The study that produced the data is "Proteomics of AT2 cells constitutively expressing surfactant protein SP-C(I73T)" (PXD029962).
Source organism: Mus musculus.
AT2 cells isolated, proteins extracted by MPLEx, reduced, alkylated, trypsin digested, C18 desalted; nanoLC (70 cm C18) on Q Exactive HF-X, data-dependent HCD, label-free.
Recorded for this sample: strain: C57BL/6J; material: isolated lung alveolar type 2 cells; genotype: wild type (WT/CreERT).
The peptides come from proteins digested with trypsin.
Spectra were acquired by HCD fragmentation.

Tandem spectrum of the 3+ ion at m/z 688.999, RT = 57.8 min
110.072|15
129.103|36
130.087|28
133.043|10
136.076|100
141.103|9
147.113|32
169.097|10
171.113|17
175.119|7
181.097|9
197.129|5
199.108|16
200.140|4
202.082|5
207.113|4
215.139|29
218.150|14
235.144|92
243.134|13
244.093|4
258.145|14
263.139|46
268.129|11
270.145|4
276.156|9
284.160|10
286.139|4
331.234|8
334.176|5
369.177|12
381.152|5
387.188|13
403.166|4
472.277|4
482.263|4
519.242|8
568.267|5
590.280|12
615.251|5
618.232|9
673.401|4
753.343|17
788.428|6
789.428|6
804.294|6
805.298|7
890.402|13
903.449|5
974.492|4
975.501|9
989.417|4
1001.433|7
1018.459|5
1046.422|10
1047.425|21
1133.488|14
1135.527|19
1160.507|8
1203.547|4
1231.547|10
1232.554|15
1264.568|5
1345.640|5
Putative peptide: VYAPTSTLVDQHYANEEK
Estimated confidence: 0.90
Other possibilities: none
Modifications: none
Calculated mass: 2063.9800 Da
Cleavages seen: 12 of 17
Explained peaks:
110.072|15 (imm(H))
129.103|36 (y1-H2O)
130.087|28 (y1-NH3)
133.043|10 (?)
136.076|100 (imm(Y))
141.103|9 (AP-CO internal)
147.113|32 (y1)
169.097|10 (AP internal)
171.113|17 (PT-CO internal)
175.119|7 (?)
181.097|9 (PT-H2O internal)
197.129|5 (TL-H2O internal)
199.108|16 (PT internal)
200.140|4 (?)
202.082|5 (?)
207.113|4 (?)
215.139|29 (TL internal)
218.150|14 (?)
235.144|92 (a2)
243.134|13 (?)
244.093|4 (DQ internal)
258.145|14 (y2-H2O)
263.139|46 (b2)
268.129|11 (PTS-H2O internal)
270.145|4 (APT internal)
276.156|9 (y2)
284.160|10 (?)
286.139|4 (PTS internal)
331.234|8 (?)
334.176|5 (b3)
369.177|12 (?)
381.152|5 (DQH internal)
387.188|13 (y3-H2O)
403.166|4 (?)
472.277|4 (?)
482.263|4 (?)
519.242|8 (y4)
568.267|5 (?)
590.280|12 (y5)
615.251|5 (?)
618.232|9 (?)
673.401|4 (?)
753.343|17 (y6)
788.428|6 (?)
789.428|6 (?)
804.294|6 (?)
805.298|7 (?)
890.402|13 (y7)
903.449|5 (?)
974.492|4 (?)
975.501|9 (?)
989.417|4 (?)
1001.433|7 (y8-NH3)
1018.459|5 (y8)
1046.422|10 (?)
1047.425|21 (?)
1133.488|14 (y9)
1135.527|19 (?)
1160.507|8 (?)
1203.547|4 (?)
1231.547|10 (?)
1232.554|15 (y10)
1264.568|5 (?)
1345.640|5 (y11)